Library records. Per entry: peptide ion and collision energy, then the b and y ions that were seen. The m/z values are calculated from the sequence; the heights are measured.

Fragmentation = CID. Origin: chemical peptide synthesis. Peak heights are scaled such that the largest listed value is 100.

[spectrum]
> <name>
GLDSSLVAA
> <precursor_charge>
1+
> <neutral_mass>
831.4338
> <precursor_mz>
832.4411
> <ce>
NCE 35
• 260.1605:1 [y3]
• 286.1397:1 [b3]
• 373.1718:3 [b4]
• 373.2445:3 [y4]
• 460.2038:1 [b5]
• 460.2766:1 [y5]
• 547.3086:1 [y6]
• 573.2878:20 [b6]
• 662.3356:1 [y7]
• 672.3563:100 [b7]
• 743.3934:98 [b8]
• 775.4196:1 [y8]

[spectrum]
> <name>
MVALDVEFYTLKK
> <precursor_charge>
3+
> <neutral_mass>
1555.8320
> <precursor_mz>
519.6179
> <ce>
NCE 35
• 147.1128:1 [y1]
• 231.1162:19 [b2]
• 245.1734:1 [y4++]
• 275.2078:1 [y2]
• 302.1533:3 [b3]
• 326.7050:1 [y5++]
• 388.2918:1 [y3]
• 400.2393:2 [y6++]
• 415.2374:1 [b4]
• 464.7606:1 [y7++]
• 489.3395:2 [y4]
• 514.2947:1 [y8++]
• 530.2643:1 [b5]
• 628.3503:17 [y10++]
• 629.3327:3 [b6]
• 652.4028:2 [y5]
• 663.8688:3 [y11++]
• 705.8705:1 [b12++]
• 713.4030:100 [y12++]
• 758.3753:1 [b7]
• 799.4713:3 [y6]
• 905.4437:1 [b8]
• 928.5139:1 [y7]
• 1027.5823:1 [y8]
• 1068.5071:1 [b9]
• 1142.6093:1 [y9]
• 1169.5547:1 [b10]
• 1255.6932:1 [y10]
• 1282.6388:1 [b11]

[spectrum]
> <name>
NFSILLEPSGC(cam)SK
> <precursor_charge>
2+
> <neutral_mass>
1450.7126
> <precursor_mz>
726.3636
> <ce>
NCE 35
• 234.1448:5 [y2]
• 262.1186:7 [b2]
• 318.1445:1 [y6++]
• 349.1506:3 [b3]
• 382.6658:1 [y7++]
• 394.1755:1 [y3]
• 439.2078:1 [y8++]
• 451.1969:2 [y4]
• 462.2347:4 [b4]
• 495.7499:1 [y9++]
• 538.2290:3 [y5]
• 552.2919:1 [y10++]
• 575.3188:17 [b5]
• 595.8079:3 [y11++]
• 635.2817:100 [y6]
• 669.3421:3 [y12++]
• 688.4028:25 [b6]
• 764.3243:73 [y7]
• 817.4454:40 [b7]
• 877.4084:58 [y8]
• 914.4982:1 [b8]
• 990.4924:57 [y9]
• 1001.5302:2 [b9]
• 1058.5516:1 [b10]
• 1103.5765:12 [y10]
• 1190.6085:21 [y11]
• 1218.5823:3 [b11]
• 1305.6144:2 [b12]
• 1337.6770:1 [y12]

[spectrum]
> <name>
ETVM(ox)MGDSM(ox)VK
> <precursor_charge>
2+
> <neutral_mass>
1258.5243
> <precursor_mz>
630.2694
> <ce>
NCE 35
• 231.0975:1 [b2]
• 246.1812:5 [y2]
• 298.1414:1 [y5++]
• 330.1660:2 [b3]
• 393.2166:5 [y3]
• 465.6901:40 [y8++]
• 477.2014:5 [b4]
• 480.2487:28 [y4]
• 515.2243:43 [y9++]
• 565.7482:21 [y10++]
• 595.2756:19 [y5]
• 608.2418:23 [b5]
• 652.2971:100 [y6]
• 665.2633:2 [b6]
• 780.2903:6 [b7]
• 783.3375:71 [y7]
• 867.3223:2 [b8]
• 930.3729:33 [y8]
• 1014.3577:5 [b9]
• 1029.4414:5 [y9]
• 1113.4261:9 [b10]
• 1130.4890:3 [y10]

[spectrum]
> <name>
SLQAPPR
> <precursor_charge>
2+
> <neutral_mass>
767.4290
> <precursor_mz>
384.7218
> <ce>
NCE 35
• 175.1190:3 [y1]
• 201.1234:20 [b2]
• 272.1717:4 [y2]
• 284.6637:100 [y5++]
• 329.1819:24 [b3]
• 341.2057:4 [y6++]
• 369.2245:42 [y3]
• 400.2191:25 [b4]
• 440.2616:55 [y4]
• 497.2718:1 [b5]
• 568.3202:35 [y5]
• 594.3246:1 [b6]
• 681.4042:1 [y6]

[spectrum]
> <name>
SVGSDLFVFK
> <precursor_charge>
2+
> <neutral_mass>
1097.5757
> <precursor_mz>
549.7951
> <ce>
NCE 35
• 187.1077:17 [b2]
• 244.1292:2 [b3]
• 294.1812:6 [y2]
• 331.1612:1 [b4]
• 384.7182:1 [y6++]
• 393.2496:3 [y3]
• 428.2342:2 [y7++]
• 446.1881:3 [b5]
• 456.7449:2 [y8++]
• 506.2791:3 [y9++]
• 559.2722:1 [b6]
• 653.4021:4 [y5]
• 706.3406:2 [b7]
• 768.4291:5 [y6]
• 805.4091:3 [b8]
• 855.4611:5 [y7]
• 912.4825:100 [y8]
• 952.4775:2 [b9]
• 1011.5510:1 [y9]

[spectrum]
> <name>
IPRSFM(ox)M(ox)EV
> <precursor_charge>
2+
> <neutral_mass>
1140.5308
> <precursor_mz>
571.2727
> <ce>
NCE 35
• 211.1441:2 [b2]
• 247.1288:2 [y2]
• 301.1765:1 [b5++]
• 367.2452:9 [b3]
• 374.6942:1 [b6++]
• 394.1642:8 [y3]
• 448.2119:9 [b7++]
• 454.2773:6 [b4]
• 512.7332:100 [b8++]
• 514.7306:46 [y8++]
• 541.1996:6 [y4]
• 601.3456:6 [b5]
• 688.2681:1 [y5]
• 748.3810:17 [b6]
• 775.3001:6 [y6]
• 895.4164:10 [b7]
• 931.4012:5 [y7]
• 1024.4591:3 [b8]
• 1028.4540:7 [y8]

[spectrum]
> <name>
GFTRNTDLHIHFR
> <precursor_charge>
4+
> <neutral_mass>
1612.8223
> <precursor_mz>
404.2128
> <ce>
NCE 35
• 153.7536:1 [y3+++]
• 175.1190:1 [y1]
• 191.4483:1 [y4+++]
• 205.0972:6 [b2]
• 230.1268:1 [y3++]
• 231.6266:1 [b4++]
• 237.1346:1 [y5+++]
• 274.8293:5 [y6+++]
• 286.6688:2 [y4++]
• 306.1448:1 [b3]
• 313.1716:1 [y7+++]
• 322.1874:1 [y2]
• 339.1719:1 [b6++]
• 346.8542:4 [y8+++]
• 348.1737:1 [b9+++]
• 355.1983:2 [y5++]
• 384.8685:2 [y9+++]
• 385.8683:3 [b10+++]
• 396.6854:2 [b7++]
• 411.7403:13 [y6++]
• 431.5547:1 [b11+++]
• 436.9022:3 [y10+++]
• 453.2274:1 [b8++]
• 459.2463:2 [y3]
• 462.2459:1 [b4]
• 469.2538:11 [y7++]
• 470.5847:100 [y11+++]
• 480.5775:1 [b12+++]
• 519.6075:5 [y12+++]
• 519.7776:5 [y8++]
• 521.7569:1 [b9++]
• 572.3303:1 [y4]
• 576.7991:4 [y9++]
• 677.3365:1 [b6]
• 705.3735:1 [y11++]
• 709.3893:1 [y5]
• 792.3635:1 [b7]
• 822.4733:1 [y6]
• 905.4476:1 [b8]

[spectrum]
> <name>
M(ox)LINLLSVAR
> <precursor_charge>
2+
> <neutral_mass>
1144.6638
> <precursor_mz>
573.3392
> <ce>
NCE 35
• 175.1190:2 [y1]
• 246.1561:10 [y2]
• 261.1267:25 [b2]
• 273.1739:1 [y5++]
• 345.2245:11 [y3]
• 374.2108:52 [b3]
• 432.2565:52 [y4]
• 443.2794:4 [y8++]
• 488.2537:10 [b4]
• 499.8215:1 [y9++]
• 545.3406:51 [y5]
• 601.3378:26 [b5]
• 658.4246:18 [y6]
• 714.4219:23 [b6]
• 772.4676:100 [y7]
• 801.4539:5 [b7]
• 885.5516:63 [y8]
• 900.5223:4 [b8]
• 971.5594:3 [b9]
• 998.6357:3 [y9]

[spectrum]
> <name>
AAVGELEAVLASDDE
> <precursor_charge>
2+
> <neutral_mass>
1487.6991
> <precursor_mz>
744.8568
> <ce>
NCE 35
• 242.1499:1 [b3]
• 263.0874:6 [y2]
• 299.1714:1 [b4]
• 378.1143:4 [y3]
• 428.2140:4 [b5]
• 465.1464:34 [y4]
• 536.1835:36 [y5]
• 541.2980:6 [b6]
• 649.2675:90 [y6]
• 670.3406:33 [b7]
• 748.3359:1 [y7]
• 819.3730:14 [y8]
• 840.4462:100 [b9]
• 948.4156:8 [y9]
• 953.5302:51 [b10]
• 1024.5674:62 [b11]
• 1061.4998:9 [y10]
• 1111.5994:9 [b12]
• 1190.5424:1 [y11]
• 1226.6263:4 [b13]
• 1247.5637:6 [y12]
• 1341.6532:4 [b14]
• 1417.6693:1 [y14]

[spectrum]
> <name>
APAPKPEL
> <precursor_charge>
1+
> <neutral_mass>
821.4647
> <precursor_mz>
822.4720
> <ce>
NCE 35
• 240.1343:1 [b3]
• 261.1445:1 [y2]
• 337.1870:2 [b4]
• 358.1973:56 [y3]
• 465.2820:24 [b5]
• 486.2922:8 [y4]
• 562.3348:1 [b6]
• 583.3450:100 [y5]
• 654.3821:21 [y6]
• 691.3774:14 [b7]
• 751.4349:6 [y7]

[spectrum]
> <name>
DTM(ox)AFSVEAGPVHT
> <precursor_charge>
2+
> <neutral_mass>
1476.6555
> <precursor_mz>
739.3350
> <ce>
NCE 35
• 217.0819:1 [b2]
• 257.1244:12 [y2]
• 356.1928:1 [y3]
• 364.1173:10 [b3]
• 405.2112:1 [y8++]
• 435.1544:31 [b4]
• 453.2456:98 [y4]
• 510.2671:86 [y5]
• 557.7800:1 [y11++]
• 581.3042:56 [y6]
• 582.2228:54 [b5]
• 631.2977:15 [y12++]
• 669.2549:19 [b6]
• 679.8059:31 [b13++]
• 681.8215:28 [y13++]
• 710.3468:82 [y7]
• 768.3232:16 [b7]
• 809.4152:34 [y8]
• 896.4472:100 [y9]
• 897.3658:58 [b8]
• 968.4030:58 [b9]
• 1025.4244:99 [b10]
• 1043.5156:41 [y10]
• 1114.5527:18 [y11]
• 1122.4772:1 [b11]
• 1221.5457:9 [b12]
• 1261.5881:2 [y12]
• 1358.6045:1 [b13]

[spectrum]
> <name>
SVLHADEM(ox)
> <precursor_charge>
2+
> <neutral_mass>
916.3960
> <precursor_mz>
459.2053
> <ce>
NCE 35
• 166.0532:22 [y1]
• 187.1077:24 [b2]
• 219.1290:1 [b4++]
• 295.0958:12 [y2]
• 300.1918:3 [b3]
• 309.6130:1 [y5++]
• 312.1610:1 [b6++]
• 366.1551:3 [y6++]
• 376.6823:3 [b7++]
• 410.1228:7 [y3]
• 415.6893:8 [y7++]
• 437.2507:26 [b4]
• 481.1599:8 [y4]
• 508.2878:9 [b5]
• 618.2188:10 [y5]
• 623.3148:52 [b6]
• 731.3029:100 [y6]
• 752.3574:80 [b7]
• 830.3713:1 [y7]